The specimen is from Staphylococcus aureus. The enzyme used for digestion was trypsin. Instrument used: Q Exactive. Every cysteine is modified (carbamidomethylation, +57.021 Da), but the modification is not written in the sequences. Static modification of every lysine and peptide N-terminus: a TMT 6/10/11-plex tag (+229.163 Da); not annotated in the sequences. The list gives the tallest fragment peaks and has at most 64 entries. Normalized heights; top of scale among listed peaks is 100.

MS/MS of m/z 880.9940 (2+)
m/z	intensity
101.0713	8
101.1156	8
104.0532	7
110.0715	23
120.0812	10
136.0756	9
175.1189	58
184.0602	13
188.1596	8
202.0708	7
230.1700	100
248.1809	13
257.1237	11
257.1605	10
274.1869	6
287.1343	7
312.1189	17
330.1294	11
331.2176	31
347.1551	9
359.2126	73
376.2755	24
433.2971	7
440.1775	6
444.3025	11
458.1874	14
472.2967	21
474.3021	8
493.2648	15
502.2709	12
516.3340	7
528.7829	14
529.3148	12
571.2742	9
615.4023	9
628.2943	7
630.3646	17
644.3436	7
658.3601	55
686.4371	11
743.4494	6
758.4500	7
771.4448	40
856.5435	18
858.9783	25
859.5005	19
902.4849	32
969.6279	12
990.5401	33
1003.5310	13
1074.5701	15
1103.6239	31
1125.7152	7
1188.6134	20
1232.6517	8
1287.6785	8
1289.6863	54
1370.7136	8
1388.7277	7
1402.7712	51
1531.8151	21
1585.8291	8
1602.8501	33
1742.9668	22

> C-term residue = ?
R = arginine.

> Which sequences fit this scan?
ELGEIMTANVTVVR, probability 99%

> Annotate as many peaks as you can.
175.1189 y1
274.1869 y2
474.3021 y4
758.4500 y7
859.5005 y8
990.5401 y9
1103.6239 y10
1289.6863 y12
1402.7712 y13
359.2126 b1
472.2967 b2
529.3148 b3
658.3601 b4
771.4448 b5
902.4849 b6
1003.5310 b7
1074.5701 b8
1188.6134 b9
1287.6785 b10
1388.7277 b11
257.1605 y2-17
1370.7136 b11-18
331.2176 a1
444.3025 a2
630.3646 a4
743.4494 a5
287.1343 internal TAN
104.0532 immonium M
230.1700 intact tag

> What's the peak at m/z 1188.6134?
The m/z 1188.6134 peak is b9, meaning the first 9 residues (ELGEIMTAN), charge 1+.